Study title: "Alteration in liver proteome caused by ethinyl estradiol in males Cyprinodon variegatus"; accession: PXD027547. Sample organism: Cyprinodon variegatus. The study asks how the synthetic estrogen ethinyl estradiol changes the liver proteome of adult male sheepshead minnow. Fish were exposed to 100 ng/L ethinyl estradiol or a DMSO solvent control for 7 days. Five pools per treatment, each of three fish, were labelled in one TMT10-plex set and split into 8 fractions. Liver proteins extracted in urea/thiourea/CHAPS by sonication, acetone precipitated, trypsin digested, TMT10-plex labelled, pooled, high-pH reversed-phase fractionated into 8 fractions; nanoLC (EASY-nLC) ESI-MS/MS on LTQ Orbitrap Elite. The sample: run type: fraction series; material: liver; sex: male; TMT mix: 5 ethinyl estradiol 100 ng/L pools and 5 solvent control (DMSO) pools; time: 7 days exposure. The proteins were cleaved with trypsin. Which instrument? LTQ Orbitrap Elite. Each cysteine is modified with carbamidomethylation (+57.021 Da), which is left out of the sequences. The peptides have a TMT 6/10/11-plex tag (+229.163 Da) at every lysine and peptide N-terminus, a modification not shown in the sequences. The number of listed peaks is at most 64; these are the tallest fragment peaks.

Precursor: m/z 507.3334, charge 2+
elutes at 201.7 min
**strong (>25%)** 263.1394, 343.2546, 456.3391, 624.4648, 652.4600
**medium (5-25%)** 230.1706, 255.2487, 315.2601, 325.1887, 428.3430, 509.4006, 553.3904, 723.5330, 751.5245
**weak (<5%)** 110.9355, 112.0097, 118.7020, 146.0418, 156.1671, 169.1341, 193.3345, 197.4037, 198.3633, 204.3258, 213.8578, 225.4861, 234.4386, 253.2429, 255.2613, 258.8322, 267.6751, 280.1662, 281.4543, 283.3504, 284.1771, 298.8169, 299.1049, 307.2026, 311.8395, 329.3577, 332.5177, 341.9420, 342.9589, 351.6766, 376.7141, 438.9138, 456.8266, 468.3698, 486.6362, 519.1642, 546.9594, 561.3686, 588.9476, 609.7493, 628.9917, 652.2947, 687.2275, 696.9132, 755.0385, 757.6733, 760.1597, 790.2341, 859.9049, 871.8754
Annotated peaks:
cleaved tag: 230.1706
y2: 263.1394
a1: 315.2601
b1: 343.2546
a2: 428.3430
b2: 456.3391
b3: 553.3904
a4: 624.4648
b4: 652.4600
a5: 723.5330
b5: 751.5245
Proposed sequence: LLPVVPF - 90%
Mods: only the fixed ones
Chemical formula: C49[13C]4H85N8[15N]O10
Calculated monoisotopic mass: 1012.6524 Da
Error: -0.1 ppm
Bonds covered: 5 of 6
Residues the ladder does not order: P6-F7